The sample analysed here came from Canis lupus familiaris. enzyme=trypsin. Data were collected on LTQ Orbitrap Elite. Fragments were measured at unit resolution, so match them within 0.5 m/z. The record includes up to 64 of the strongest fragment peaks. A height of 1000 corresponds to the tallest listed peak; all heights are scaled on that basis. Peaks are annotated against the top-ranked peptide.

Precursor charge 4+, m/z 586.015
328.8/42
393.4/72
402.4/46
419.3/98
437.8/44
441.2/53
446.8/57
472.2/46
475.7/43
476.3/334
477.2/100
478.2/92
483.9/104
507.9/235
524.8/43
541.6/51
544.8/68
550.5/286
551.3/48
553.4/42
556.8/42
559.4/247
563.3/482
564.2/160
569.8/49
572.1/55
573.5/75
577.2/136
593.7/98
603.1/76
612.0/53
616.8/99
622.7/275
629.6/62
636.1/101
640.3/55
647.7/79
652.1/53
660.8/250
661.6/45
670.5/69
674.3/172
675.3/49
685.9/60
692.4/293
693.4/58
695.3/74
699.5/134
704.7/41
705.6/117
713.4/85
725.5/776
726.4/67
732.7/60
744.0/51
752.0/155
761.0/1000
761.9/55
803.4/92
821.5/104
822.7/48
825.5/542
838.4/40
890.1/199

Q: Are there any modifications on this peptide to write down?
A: None.

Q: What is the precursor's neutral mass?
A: The m/z less the proton mass (1.00728), all multiplied by 4, is 2340.031 Da.

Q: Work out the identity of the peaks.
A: {"y4": 419.3, "y5": 476.3, "y5 M+1": 477.2, "b14^3": 507.9, "y6": 563.3, "y6 M+1": 564.2, "b12^2": 660.8, "y14-H2O^2 or y7-H2O": 674.3, "y7": 692.4, "y7 M+1": 693.4, "y20^3": 705.6, "b13^2": 725.5, "b14-H2O^2": 752.0, "b14^2": 761.0, "y8-H2O": 803.4, "y8": 821.5, "y8 M+1": 822.7, "b15^2": 825.5, "b16^2": 890.1}

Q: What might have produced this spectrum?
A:
1) LNPHRENDGASEEAEESGSQGK (secure)

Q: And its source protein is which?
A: Protein phosphatase 1B (PPM1B, A0A8C0N3R5), residues 370 to 391.